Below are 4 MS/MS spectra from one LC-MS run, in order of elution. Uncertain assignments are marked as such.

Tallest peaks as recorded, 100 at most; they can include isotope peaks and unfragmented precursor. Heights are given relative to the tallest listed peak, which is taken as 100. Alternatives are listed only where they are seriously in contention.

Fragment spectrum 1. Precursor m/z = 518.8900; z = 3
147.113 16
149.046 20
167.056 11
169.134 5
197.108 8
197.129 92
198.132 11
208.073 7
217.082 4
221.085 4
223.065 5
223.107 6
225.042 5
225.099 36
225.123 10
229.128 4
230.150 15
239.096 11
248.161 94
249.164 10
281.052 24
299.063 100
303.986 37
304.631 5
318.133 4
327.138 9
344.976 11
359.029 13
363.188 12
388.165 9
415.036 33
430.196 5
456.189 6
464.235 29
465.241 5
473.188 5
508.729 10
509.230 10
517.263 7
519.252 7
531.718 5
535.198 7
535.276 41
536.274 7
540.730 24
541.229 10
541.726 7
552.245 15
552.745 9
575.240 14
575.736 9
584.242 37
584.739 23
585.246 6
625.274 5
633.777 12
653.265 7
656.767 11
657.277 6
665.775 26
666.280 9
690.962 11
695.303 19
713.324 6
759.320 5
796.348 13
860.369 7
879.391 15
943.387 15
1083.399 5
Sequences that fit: unknown
Precursor neutral mass: 1553.648 Da

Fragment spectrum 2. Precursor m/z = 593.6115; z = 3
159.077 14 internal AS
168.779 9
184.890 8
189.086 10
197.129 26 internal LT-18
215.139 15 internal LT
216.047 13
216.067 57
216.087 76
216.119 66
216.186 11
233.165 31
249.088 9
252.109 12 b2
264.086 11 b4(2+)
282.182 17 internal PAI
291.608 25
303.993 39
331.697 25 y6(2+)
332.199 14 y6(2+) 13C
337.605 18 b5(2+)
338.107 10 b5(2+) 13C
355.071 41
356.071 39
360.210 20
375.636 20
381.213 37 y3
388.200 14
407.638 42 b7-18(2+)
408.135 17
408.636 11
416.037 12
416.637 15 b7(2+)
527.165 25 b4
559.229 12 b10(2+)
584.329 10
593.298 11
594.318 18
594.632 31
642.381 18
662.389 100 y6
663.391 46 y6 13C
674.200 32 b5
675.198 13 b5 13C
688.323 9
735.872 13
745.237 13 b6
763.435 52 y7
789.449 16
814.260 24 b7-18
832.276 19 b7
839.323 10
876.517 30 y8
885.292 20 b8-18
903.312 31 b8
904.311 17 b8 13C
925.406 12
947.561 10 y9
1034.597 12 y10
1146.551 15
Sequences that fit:
1. HNN[+0.9840]C[+57.0215]M[+15.9949]ASALTPAIYAK - fairly high
2. HN[+0.9840]NC[+57.0215]M[+15.9949]ASALTPAIYAK - very low
The peaks do not settle the modification site.
Theoretical neutral mass: 1777.8127 Da
Precursor mass error: -0.0 ppm
Precursor neutral mass: 1777.813 Da

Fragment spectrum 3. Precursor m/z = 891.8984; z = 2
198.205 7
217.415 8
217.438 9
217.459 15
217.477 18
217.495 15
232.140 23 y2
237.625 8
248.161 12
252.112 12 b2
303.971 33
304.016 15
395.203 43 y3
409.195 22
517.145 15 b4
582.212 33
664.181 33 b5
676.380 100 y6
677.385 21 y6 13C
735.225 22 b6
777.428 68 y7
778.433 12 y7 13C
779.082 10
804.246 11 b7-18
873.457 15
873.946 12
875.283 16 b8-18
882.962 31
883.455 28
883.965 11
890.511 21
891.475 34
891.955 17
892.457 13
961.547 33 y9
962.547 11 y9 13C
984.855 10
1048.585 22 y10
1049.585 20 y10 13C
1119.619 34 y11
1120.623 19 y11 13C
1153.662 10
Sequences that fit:
1. HNNC[+47.9847]M[+15.9949]ASALTPAIYGR - fairly high
Theoretical neutral mass: 1781.7825 Da
Precursor mass error: -0.1 ppm
Precursor neutral mass: 1781.782 Da

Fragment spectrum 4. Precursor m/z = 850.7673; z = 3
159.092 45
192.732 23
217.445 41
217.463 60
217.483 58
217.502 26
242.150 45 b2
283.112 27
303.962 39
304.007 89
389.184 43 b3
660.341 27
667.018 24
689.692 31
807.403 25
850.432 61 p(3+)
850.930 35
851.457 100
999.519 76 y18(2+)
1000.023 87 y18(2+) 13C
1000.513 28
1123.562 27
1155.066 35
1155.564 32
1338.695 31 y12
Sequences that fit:
1. IQM[+15.9949]YPFEGTKPPNTPMQEALLK selected as M+1 - low
Precursor neutral mass: 2549.280 Da (M+1 peak)

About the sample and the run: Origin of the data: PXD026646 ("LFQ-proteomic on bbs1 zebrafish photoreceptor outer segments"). In terms of species, the sample is from Danio rerio. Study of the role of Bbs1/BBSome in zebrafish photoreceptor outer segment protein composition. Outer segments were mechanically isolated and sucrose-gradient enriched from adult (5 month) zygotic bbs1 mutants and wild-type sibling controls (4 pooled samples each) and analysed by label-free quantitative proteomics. Sample conditions: material: photoreceptor outer segments (retina); genotype: wild type sibling; time: adult, 5 months; extract: sucrose gradient enriched outer segments. The peptides result from digestion with trypsin. Acquisition: HCD on Q Exactive HF.